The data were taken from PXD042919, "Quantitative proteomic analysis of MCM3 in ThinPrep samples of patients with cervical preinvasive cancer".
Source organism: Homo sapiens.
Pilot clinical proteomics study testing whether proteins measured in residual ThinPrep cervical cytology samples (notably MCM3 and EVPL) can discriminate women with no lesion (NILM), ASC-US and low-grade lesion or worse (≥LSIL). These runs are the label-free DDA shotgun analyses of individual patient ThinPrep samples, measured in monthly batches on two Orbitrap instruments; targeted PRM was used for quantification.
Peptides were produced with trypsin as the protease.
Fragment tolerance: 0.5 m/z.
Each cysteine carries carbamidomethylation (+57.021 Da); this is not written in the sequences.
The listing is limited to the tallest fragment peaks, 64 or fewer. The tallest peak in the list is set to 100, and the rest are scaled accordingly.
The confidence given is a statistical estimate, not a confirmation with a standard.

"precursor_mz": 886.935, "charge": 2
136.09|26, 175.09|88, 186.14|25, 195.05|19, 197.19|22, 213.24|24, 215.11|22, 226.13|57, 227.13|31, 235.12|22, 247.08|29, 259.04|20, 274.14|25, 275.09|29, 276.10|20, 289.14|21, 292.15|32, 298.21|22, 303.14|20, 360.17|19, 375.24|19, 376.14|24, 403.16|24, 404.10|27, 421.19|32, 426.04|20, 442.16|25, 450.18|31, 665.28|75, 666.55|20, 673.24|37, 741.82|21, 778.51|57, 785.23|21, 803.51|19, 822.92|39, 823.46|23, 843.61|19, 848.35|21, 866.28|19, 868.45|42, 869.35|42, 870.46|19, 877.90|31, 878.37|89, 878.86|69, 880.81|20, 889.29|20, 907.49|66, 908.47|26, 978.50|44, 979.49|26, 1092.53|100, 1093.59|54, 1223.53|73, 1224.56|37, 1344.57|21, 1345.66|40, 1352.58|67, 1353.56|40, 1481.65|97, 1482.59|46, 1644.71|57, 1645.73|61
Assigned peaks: imm(Y) (136.09), y1 (175.09), b2-H2O (274.14), b2-NH3 (275.09), b2 (292.15), y2 (303.14), b3-H2O (403.16), b3-NH3 (404.10), b3 (421.19), y3 (450.18), y5 (665.28), y12++ (741.82), y6 (778.51), y13++ (822.92), b7-H2O (848.35), b7 (866.28), p-H2O++ (878.37), p-NH3++ (878.86), y7 (907.49), y7 isotope (908.47), y8 (978.50), y8 isotope (979.49), y9 (1092.53), y9 isotope (1093.59), y10 (1223.53), y10 isotope (1224.56), y11 (1352.58), y11 isotope (1353.56), y12 (1481.65), y12 isotope (1482.59), y13 (1644.71), y13 isotope (1645.73)
Leading candidate: KYEEMNAEISQFKR 99%
Modifications: none
Elemental formula: C77H121N21O25S
Calculated mass: 1771.8563 Da
Bonds covered: 12 of 13
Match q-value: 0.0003
Protein's organism: Homo sapiens
Measured neutral mass: 1771.855 Da
Residues whose order the peaks leave open: S10-Q11